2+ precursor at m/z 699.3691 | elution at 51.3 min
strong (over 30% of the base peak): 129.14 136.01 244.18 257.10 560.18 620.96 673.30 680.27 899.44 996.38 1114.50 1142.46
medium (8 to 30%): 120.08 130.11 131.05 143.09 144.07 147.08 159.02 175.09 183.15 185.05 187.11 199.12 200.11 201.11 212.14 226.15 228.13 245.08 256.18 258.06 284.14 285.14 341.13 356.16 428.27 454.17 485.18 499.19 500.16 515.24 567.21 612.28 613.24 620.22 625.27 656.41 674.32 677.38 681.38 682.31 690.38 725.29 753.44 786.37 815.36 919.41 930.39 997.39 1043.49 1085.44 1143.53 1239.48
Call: [+57.0215]-TPGGELILGGSDPK
Estimated confidence: 0.85
Runners-up: none found
Formula: C60H100N16O22 | Monoisotopic mass: 1396.7198 Da | Mass error: +2.7 ppm | Matched intensity: 44% | Backbone bonds with an ion: 9 of 13 | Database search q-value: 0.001 | From protein: Peptidase A1 domain-containing protein (A0A913X5Z5) | Position in protein: 222-235 | Protein's organism: Exaiptasia diaphana | Precursor neutral mass: 1396.724 Da
Identified fragments:
129.14 y1-H2O
131.05 a1
147.08 y1
159.02 b1
226.15 y2-H2O
228.13 a2
244.18 y2
256.18 b2
285.14 a3
341.13 y3-H2O
485.18 y5-H2O
499.19 b5
560.18 y6
612.28 b6
673.30 y7
674.32 y7 13C
690.38 p-H2O++
725.29 b7
786.37 y8
899.44 y9
1085.44 y11
1142.46 y12
1143.53 y12 13C
1239.48 y13

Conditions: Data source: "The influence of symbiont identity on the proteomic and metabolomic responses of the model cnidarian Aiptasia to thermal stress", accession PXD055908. Source organism: Exaiptasia diaphana. Recorded for this sample: material: host tissue fraction (symbionts removed). The protein sample was treated with trypsin for digestion. MS2 spectra: HCD, acquired on Orbitrap Fusion Lumos. MS2 resolution: low (0.5 m/z tolerance).